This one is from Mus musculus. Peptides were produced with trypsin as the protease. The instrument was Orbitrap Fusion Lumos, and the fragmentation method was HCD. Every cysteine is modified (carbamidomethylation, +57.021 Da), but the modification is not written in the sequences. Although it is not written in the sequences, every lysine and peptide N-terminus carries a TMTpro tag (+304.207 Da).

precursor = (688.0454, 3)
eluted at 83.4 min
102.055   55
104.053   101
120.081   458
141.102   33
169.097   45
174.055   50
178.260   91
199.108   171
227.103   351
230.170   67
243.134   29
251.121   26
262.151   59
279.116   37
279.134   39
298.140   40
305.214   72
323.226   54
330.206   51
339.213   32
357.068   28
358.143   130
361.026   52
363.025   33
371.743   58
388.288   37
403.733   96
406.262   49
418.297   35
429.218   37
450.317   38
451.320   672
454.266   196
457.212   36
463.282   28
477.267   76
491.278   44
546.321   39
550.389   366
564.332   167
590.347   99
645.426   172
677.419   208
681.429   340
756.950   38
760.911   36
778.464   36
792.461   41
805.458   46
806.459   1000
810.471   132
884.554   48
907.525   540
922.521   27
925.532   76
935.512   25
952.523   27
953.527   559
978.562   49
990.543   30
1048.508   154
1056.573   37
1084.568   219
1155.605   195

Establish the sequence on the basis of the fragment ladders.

Taking the precursor at m/z 688.0454 with its charge of 3+, we get a neutral mass of 2061.114 Da.

y series | from C-terminus | start H2O + H+ (19.018):
y1 451.320: +432.302 = K(+304.21)
y2 550.389: +99.069 = V
y3 681.429: +131.040 = M
y4 810.471: +129.042 = E
y5 907.525: +97.054 = P
y6 978.562: +71.037 = A
Subtracting the last y ion from MH+: 1083.56 = an unresolved gap

The b series is read from the N-terminus and starts from a proton (1.007):
b1 406.262: +405.255 = T with the terminal +304.21
b2 463.282: +57.020 = G
b3 564.332: +101.050 = T
b4 677.419: +113.087 = L/I
b5 806.459: +129.040 = E
b6 953.527: +147.068 = F
b7 1084.568: +131.041 = M
b8 1155.605: +71.037 = A

TGTLEFMAPEMVK is the matched peptide, and its calculated mass is 2061.114 Da. The mass differences alone cannot distinguish L from I.

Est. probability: 0.99
Peak labels:
| m/z | ion |
|---|---|
| 806.459 | b5 |
| 451.320 | y1 |
| 953.527 | b6 |
| 907.525 | y5 |
| 120.081 | imm F |
| 550.389 | y2 |
| 227.103 | internal PE |
| 681.429 | y3 |
| 1084.568 | b7 |
| 677.419 | b4 |
| 454.266 | y5^2+ |
| 1155.605 | b8 |
| 199.108 | internal PE-CO |
| 564.332 | b3 |
| 810.471 | y4 |
| 358.143 | internal PEM |
| 104.053 | imm M |
| 925.532 | a6 |
| 305.214 | tag ion |
| 102.055 | imm E |
| 406.262 | b1 |
| 978.562 | y6 |
| 169.097 | internal AP |
| 792.461 | y4-H2O |
| 298.140 | internal APE |
| 546.321 | b3-H2O |
| 1056.573 | a7 |
| 279.116 | internal FM |
| 778.464 | a5 |
| 457.212 | internal PEMV |
| 141.102 | internal AP-CO |
| 243.134 | internal LE |
| 463.282 | b2 |
| 251.121 | internal FM-CO |
| 935.512 | b6-H2O |